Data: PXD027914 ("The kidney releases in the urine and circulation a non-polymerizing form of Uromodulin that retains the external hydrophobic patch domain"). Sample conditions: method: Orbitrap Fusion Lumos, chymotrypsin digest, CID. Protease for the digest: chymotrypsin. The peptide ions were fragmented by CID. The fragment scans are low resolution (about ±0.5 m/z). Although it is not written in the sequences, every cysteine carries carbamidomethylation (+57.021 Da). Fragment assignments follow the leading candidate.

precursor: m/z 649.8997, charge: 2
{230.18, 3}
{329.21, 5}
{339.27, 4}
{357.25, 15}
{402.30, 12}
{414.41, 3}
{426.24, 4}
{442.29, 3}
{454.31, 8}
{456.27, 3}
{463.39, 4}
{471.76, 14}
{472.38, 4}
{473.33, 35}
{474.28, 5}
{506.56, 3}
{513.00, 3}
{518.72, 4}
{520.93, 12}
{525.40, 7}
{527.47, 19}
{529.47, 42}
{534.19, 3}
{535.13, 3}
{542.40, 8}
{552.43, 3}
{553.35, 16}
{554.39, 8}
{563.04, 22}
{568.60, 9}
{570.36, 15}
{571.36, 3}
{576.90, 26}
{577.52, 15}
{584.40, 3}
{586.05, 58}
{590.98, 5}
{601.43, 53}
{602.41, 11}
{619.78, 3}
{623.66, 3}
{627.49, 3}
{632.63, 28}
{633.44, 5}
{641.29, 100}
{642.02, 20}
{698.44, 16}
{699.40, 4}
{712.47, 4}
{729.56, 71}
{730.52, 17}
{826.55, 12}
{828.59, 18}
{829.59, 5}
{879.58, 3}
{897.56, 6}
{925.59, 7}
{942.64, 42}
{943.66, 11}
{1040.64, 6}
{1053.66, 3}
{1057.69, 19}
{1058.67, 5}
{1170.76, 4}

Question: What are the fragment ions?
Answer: [(402.30, "y3"), (473.33, "y4"), (601.43, "y5"), (729.56, "y6"), (828.59, "y7"), (942.64, "y8"), (471.76, "y8++"), (1057.69, "y9"), (529.47, "y9++"), (1170.76, "y10"), (586.05, "y10++"), (357.25, "b3"), (570.36, "b5"), (698.44, "b6"), (826.55, "b7"), (897.56, "b8"), (1053.66, "b9"), (527.47, "b9++"), (456.27, "y4-NH3"), (584.40, "y5-NH3"), (712.47, "y6-NH3"), (925.59, "y8-NH3"), (1040.64, "y9-NH3"), (339.27, "b3-H2O"), (454.31, "b4-NH3"), (552.43, "b5-H2O"), (553.35, "b5-NH3"), (879.58, "b8-H2O"), (329.21, "a3"), (542.40, "a5"), (576.90, "b10++ or y10-H2O++"), (641.29, "precursor-H2O++"), (474.28, "y4 M+1"), (571.36, "b5 M+1"), (602.41, "y5 M+1"), (699.40, "b6 M+1"), (730.52, "y6 M+1"), (829.59, "y7 M+1"), (943.66, "y8 M+1"), (1058.67, "y9 M+1")]

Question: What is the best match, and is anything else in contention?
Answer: KIDNVKKARVQ
Chance of being right: 99%

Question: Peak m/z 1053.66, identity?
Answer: m/z 1053.66 is labelled b9, which refers to the first 9 residues (KIDNVKKAR), charge 1+.

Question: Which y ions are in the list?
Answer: y3, y4, y5, y6, y7, y8, y9 and y10.